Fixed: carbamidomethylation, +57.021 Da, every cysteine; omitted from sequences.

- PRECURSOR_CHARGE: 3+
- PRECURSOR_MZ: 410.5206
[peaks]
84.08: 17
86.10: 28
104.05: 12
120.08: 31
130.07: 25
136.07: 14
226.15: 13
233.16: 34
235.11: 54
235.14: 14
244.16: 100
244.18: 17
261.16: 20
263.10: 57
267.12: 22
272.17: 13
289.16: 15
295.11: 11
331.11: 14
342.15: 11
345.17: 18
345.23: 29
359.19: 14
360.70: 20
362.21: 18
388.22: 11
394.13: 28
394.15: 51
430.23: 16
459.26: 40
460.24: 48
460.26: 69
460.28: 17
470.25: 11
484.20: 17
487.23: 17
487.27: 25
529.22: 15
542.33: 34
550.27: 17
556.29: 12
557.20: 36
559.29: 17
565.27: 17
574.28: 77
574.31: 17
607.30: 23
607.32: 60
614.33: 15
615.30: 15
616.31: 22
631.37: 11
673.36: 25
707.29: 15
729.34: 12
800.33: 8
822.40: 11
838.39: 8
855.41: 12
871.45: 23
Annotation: 359.19 -> y3 +DPK, 574.28 -> y5 +SQ, 673.36 -> y6 +V, 263.10 -> b2 +DF, 394.15 -> b3 +M, 557.20 -> b4 +Y, 226.15 -> y2-H2O, 235.11 -> a2, 84.08 -> Imm-K-NH3, 104.05 -> Imm-M, 120.08 -> Imm-F, 136.07 -> Imm-Y
Candidates:
1) DFMYVSQDPK (confidence 98%)
Mods: none
Elemental formula: C55H80N12O18S
Calculated monoisotopic mass: 1228.5434 Da
Matched intensity: 27%
Bond coverage: 5 of 9
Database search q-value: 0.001
From protein: Trifunctional enzyme subunit beta, mitochondrial (HADHB, P55084)
Observed mass: 1228.540 Da
Residues whose order the peaks leave open: D1-F2, S6-Q7, D8-K10

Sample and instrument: Sampled organism(s): Homo sapiens. Deep one-shot shotgun proteome profiling of an adult human dermal fibroblast cell line using a two-meter monolithic silica C18 capillary column without prefractionation. Triplicate measurements were merged to build a customised protein database for a project on iPS cells. The protein sample was treated with trypsin for digestion. These spectra were measured on TripleTOF 5600.